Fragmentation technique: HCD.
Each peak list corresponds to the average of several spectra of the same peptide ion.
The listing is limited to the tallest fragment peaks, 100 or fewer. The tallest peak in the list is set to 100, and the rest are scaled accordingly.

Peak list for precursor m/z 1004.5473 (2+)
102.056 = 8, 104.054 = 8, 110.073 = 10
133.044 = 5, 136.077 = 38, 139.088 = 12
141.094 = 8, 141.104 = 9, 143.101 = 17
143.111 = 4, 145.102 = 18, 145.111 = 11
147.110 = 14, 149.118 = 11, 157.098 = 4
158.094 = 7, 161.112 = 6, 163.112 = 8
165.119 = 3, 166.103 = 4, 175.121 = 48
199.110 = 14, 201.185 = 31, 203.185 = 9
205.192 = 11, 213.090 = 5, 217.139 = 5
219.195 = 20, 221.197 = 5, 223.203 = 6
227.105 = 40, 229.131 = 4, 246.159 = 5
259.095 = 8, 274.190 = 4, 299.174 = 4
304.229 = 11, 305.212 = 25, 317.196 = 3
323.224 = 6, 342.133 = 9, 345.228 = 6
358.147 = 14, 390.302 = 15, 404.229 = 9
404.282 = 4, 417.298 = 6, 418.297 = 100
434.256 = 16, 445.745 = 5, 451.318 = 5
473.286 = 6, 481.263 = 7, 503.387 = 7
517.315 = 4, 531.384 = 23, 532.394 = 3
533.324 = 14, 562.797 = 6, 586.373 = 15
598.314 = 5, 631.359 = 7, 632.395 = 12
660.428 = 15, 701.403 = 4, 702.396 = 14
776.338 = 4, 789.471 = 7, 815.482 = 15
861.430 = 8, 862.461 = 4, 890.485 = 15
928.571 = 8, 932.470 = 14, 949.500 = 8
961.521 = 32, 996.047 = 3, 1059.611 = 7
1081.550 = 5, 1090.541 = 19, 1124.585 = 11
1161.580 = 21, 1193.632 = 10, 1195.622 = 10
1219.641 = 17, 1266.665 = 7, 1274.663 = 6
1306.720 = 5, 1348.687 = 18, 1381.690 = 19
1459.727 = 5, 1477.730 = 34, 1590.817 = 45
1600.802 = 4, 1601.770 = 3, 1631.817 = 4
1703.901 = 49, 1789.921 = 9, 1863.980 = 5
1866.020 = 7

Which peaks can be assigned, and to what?
102.056 = immonium E, 104.054 = immonium M, 133.044 = immonium C(cam), 158.094 = y1-NH3, 175.121 = y1, 229.131 = y2-NH3, 246.159 = y2, 299.174 = internal LAN, 305.212 = tag ion, 317.196 = y3, 390.302 = a1, 404.229 = y4, 418.297 = b1, 503.387 = a2, 517.315 = y5, 531.384 = b2, 532.394 = b2 M+1, 631.359 = y6, 660.428 = b3, 702.396 = y7, 789.471 = b4, 815.482 = y8, 928.571 = y9, 949.500 = b5, 996.047 = p-NH3++, 1059.611 = y10, 1193.632 = b7, 1219.641 = y11, 1306.720 = b8, 1348.687 = y12, 1459.727 = y13-H2O, 1477.730 = y13, 1590.817 = y14

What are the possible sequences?
(+304.21)-LIEEC(+57.02)MILANISAAR
Match probability: 0.99

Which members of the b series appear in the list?
b1, b2, b3, b4, b5, b7 and b8.